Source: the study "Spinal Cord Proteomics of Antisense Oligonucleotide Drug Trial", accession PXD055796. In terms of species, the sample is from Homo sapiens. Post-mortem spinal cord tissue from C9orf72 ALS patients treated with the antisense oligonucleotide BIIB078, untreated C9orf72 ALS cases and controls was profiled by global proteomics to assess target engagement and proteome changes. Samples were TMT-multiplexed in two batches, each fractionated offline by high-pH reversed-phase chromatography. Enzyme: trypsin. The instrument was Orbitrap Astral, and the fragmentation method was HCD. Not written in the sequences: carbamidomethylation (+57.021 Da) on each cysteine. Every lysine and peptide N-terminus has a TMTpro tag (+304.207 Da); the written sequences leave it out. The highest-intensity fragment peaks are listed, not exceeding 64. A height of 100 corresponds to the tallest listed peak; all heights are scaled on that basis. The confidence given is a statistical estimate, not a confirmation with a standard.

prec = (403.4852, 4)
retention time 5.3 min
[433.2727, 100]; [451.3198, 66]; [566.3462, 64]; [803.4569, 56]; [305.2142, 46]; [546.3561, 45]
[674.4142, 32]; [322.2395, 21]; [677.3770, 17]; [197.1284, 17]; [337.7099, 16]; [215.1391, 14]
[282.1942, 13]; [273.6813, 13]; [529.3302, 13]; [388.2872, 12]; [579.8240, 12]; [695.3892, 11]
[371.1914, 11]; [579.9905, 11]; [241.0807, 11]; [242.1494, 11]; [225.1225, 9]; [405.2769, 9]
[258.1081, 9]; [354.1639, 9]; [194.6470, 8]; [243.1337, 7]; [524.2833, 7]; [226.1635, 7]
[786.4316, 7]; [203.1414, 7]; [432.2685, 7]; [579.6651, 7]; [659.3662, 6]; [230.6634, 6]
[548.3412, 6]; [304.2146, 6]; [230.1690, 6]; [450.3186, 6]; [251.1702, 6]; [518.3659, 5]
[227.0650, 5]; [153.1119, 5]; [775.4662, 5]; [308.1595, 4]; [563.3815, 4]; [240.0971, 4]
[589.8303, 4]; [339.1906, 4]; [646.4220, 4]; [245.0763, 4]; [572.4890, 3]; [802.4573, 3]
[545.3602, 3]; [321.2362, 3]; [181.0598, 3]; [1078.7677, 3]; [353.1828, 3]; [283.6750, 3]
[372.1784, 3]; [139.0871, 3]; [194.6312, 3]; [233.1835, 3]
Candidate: QLQELEDK (confidence 0.99)
Mods: only the fixed ones
Precursor mass error: -3.4 ppm
Matched intensity: 72%
Cleavages seen: 7 of 7
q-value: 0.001
Protein: Neurofilament light polypeptide (NEFL, P07196)
Labelled peaks: 451.32: y_1 | 226.16: y_1^2 | 566.35: y_2 | 283.68: y_2^2 | 695.39: y_3 | 589.83: y_7^2 | 433.27: b_1 | 546.36: b_2 | 674.41: b_3 | 803.46: b_4 | 548.34: y_2-18 | 677.38: y_3-18 | 339.19: y_3-18^2 | 524.28: y_6-18^2 | 529.33: b_2-17 | 786.43: b_4-17 | 405.28: a_1 | 518.37: a_2 | 646.42: a_3 | 775.47: a_4 | 215.14: internal EL-28 | 225.12: internal EL-18 | 227.07: internal ED-18 | 240.10: internal QE-18 | 242.15: internal LQ | 243.13: internal EL | 245.08: internal ED | 258.11: internal QE | 353.18: internal LQE-18 | 354.16: internal ELE-18 | 371.19: internal LQE | 372.18: internal ELE | 305.21: intact tag